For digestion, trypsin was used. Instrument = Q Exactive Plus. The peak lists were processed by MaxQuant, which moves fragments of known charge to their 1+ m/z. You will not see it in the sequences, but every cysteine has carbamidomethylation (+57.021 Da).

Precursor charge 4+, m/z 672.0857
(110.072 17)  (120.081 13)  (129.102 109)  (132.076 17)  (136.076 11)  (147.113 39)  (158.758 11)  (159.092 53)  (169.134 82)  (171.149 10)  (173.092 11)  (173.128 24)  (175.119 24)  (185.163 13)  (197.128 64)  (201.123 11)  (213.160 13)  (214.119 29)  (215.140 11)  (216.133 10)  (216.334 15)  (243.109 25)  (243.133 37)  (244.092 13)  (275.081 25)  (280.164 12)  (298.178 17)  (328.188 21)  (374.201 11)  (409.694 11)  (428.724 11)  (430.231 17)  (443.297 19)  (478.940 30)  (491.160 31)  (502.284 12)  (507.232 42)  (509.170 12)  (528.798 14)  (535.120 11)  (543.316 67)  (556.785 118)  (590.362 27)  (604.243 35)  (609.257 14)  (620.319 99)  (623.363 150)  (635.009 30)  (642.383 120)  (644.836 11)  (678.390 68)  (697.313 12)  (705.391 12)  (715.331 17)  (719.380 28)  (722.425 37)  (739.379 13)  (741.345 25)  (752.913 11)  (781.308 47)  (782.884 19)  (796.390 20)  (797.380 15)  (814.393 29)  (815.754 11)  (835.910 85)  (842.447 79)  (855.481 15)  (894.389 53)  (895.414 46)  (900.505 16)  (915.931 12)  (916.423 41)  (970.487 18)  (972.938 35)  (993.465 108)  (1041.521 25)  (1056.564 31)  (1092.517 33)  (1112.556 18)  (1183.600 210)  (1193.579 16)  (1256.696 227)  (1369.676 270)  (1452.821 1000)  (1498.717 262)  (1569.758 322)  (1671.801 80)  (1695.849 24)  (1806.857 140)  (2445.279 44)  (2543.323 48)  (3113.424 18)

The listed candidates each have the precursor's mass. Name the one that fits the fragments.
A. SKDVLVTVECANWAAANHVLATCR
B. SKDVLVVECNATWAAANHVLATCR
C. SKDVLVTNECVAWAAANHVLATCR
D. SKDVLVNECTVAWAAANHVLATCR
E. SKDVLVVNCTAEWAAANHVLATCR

Answer: E, SKDVLVVNCTAEWAAANHVLATCR. Ion types: b and y; matched: 15 for A, 16 for B, 15 for C, 15 for D and 21 for E.

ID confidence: 99%
Peak assignments: y1 175.119, y4 507.232, y5 620.319, y6 719.380, y7++ 428.724, y8 970.487, y9 1041.521, y10 1112.556, y10++ 556.785, y11 1183.600, y12 1369.676, y13 1498.717, y14 1569.758, y15++ 835.910, y16++ 915.931, y17++ 972.938, b2 216.133, b4 430.231, b5 543.316, b6 642.383, b8 855.481, y13-NH3++ 741.345, b15-NH3++ 814.393, int AAA 214.119, int DVL 328.188, immonium H 110.072, immonium W 159.092